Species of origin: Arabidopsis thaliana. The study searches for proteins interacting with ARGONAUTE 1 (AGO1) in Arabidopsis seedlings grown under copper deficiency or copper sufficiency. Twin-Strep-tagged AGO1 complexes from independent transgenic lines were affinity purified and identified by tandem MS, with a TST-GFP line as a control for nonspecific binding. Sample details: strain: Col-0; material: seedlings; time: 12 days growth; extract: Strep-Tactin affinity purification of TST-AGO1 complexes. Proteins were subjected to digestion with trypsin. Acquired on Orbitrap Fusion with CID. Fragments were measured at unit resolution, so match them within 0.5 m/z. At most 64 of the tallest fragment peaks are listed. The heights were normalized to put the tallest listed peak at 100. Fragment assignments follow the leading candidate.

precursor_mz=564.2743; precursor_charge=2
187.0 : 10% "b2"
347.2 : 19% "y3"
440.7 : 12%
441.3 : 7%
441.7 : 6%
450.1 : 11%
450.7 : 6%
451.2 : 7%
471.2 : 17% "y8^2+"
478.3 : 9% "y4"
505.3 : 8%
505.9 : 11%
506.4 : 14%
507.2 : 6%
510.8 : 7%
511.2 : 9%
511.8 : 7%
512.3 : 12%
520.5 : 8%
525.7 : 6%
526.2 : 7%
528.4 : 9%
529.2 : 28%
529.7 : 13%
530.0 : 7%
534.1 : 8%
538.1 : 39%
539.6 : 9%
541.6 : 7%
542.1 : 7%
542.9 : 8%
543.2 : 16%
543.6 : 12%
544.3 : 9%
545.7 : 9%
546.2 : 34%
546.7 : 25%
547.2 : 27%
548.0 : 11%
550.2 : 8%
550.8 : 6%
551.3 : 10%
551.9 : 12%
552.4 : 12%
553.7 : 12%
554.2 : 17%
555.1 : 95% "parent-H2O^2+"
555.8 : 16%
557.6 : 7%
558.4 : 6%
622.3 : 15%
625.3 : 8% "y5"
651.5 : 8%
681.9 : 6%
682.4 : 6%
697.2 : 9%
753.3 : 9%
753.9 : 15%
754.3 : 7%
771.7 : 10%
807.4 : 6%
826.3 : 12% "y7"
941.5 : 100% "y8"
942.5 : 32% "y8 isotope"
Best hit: SVDSNFMSIK
Probability correct: 0.99
Modified residues: none; Formula: C48H78N12O17S; Bond coverage: 5 of 9; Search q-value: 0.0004